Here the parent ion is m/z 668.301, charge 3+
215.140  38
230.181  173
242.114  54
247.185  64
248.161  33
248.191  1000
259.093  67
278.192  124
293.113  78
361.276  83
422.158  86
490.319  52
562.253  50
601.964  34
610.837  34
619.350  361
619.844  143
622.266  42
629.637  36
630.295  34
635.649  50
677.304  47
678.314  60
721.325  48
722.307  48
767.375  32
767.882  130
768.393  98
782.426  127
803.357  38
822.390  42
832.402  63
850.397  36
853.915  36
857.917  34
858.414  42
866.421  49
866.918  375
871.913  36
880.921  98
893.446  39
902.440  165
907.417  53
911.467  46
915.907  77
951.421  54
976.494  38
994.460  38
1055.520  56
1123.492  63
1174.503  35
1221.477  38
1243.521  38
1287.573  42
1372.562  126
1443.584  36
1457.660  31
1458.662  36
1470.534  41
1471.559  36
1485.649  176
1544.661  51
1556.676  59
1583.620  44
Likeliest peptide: TAS(ph)ETR(+6)SEGSEYEEIPK(+4) 98%
Modified residues: phosphorylation on S3, a heavy SILAC label on R6 and a SILAC label on K17; Monoisotopic mass: 2001.8813 Da; Intensity explained: 57%; Backbone bonds with an ion: 10 of 16; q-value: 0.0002; Organism: Homo sapiens; Precursor neutral mass: 2001.881 Da
Fragment ions:
230.181: y2-H2O
242.114: b3-H3PO4
248.191: y2
259.093: int EE
293.113: int EY
361.276: y3
422.158: int EYE
490.319: y4
562.253: b11-H3PO4^2
635.649: precursor-H3PO4^3
767.882: y13^2
782.426: y6
832.402: y14^2
850.397: b8-H3PO4
866.918: y15-H3PO4^2
893.446: y7-H2O
902.440: y16-H3PO4^2
907.417: b9-H3PO4
911.467: y7
915.907: y15^2
951.421: y16^2
994.460: b10-H3PO4
1055.520: y9
1123.492: b11-H3PO4
1221.477: b11
1544.661: b14-H3PO4

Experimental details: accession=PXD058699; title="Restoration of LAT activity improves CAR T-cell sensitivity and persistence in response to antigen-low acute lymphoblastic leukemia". Sample source (organism): Homo sapiens. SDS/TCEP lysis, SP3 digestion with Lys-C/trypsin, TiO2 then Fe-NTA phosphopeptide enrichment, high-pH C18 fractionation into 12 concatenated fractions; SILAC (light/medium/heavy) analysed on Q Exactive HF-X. Conditions of this sample: strain: Jurkat (CD22BBz CAR clone) co-incubated with NALM6; material: cells; time: 15 min co-incubation; extract: phosphopeptides (TiO2 and Fe-NTA enrichment); fraction: high pH fraction 6. The digestion used trypsin. Precursors were fragmented using HCD; instrument: Q Exactive HF-X.